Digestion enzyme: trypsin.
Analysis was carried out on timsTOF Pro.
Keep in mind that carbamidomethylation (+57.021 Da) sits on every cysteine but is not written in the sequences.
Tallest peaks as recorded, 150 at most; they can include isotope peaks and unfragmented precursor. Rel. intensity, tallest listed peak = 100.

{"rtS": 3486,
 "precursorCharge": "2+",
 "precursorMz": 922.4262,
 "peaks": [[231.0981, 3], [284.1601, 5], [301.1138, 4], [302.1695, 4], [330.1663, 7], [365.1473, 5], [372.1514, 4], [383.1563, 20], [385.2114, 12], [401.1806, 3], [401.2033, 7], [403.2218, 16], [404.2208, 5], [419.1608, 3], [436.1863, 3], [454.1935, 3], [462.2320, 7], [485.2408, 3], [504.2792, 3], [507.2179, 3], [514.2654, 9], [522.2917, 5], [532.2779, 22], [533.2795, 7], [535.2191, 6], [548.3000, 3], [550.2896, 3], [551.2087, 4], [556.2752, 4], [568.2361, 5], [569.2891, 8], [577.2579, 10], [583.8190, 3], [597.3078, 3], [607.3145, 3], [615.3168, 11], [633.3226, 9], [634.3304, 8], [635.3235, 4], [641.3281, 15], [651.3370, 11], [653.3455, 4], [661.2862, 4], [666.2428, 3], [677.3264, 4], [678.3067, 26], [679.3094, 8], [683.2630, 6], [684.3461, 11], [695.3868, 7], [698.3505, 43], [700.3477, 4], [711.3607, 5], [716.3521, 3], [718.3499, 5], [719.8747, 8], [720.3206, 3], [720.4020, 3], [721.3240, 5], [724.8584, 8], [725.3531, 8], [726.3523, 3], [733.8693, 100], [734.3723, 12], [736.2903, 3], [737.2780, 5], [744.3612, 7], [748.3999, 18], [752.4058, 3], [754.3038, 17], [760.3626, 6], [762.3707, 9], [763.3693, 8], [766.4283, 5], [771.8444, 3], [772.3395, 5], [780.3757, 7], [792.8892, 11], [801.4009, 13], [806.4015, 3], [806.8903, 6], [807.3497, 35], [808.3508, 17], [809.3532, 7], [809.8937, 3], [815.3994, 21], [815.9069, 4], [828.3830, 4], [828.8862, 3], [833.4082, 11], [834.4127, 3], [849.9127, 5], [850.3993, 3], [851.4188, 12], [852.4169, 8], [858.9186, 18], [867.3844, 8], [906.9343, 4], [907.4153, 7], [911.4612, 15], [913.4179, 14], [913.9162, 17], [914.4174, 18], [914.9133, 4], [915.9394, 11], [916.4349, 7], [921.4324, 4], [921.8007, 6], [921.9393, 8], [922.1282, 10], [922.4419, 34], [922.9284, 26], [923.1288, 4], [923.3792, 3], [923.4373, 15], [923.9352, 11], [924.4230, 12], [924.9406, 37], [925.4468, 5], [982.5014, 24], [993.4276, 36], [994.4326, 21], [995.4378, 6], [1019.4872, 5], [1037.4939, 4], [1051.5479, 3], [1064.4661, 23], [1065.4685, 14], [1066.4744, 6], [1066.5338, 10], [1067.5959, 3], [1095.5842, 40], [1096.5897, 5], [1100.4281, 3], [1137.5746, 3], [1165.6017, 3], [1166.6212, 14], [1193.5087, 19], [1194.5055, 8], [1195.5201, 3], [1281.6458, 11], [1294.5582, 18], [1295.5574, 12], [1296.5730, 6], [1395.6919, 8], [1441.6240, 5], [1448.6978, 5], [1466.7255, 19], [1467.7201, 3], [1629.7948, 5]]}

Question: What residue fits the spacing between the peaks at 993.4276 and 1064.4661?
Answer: Peak-to-peak difference 71.0385; matches alanine (A), residue mass 71.0371.

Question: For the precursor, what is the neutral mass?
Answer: Neutral mass = 2 × (m/z − 1.00728) = 1842.838 Da.

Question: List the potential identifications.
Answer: STLTFTEAWETDNNSK
Confidence: 0.99

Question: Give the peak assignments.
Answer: [(462.2320, "y4"), (577.2579, "y5"), (678.3067, "y6"), (807.3497, "y7"), (993.4276, "y8"), (1064.4661, "y9"), (1193.5087, "y10"), (1294.5582, "y11"), (1441.6240, "y12"), (721.3240, "y12²⁺"), (771.8444, "y13²⁺"), (828.3830, "y14²⁺"), (302.1695, "b3"), (403.2218, "b4"), (550.2896, "b5"), (651.3370, "b6"), (780.3757, "b7"), (851.4188, "b8"), (1037.4939, "b9"), (661.2862, "y6-NH3"), (284.1601, "b3-H2O"), (385.2114, "b4-H2O"), (532.2779, "b5-H2O"), (633.3226, "b6-H2O"), (762.3707, "b7-H2O"), (833.4082, "b8-H2O"), (1019.4872, "b9-H2O"), (522.2917, "a5"), (913.4179, "prec-H2O²⁺"), (913.9162, "prec-NH3²⁺"), (533.2795, "b5-H2O M+1"), (679.3094, "y6 M+1"), (763.3693, "b7-H2O M+1"), (772.3395, "y13²⁺ M+1"), (808.3508, "y7 M+1"), (809.3532, "y7 M+2"), (828.8862, "y14²⁺ M+1"), (834.4127, "b8-H2O M+1"), (852.4169, "b8 M+1"), (914.4174, "prec-NH3²⁺ M+1"), (914.9133, "prec-NH3²⁺ M+2"), (994.4326, "y8 M+1"), (995.4378, "y8 M+2"), (1065.4685, "y9 M+1"), (1066.4744, "y9 M+2"), (1194.5055, "y10 M+1"), (1295.5574, "y11 M+1")]

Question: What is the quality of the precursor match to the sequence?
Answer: Referenced to the computed m/z of 922.4209, the error is +5.8 ppm.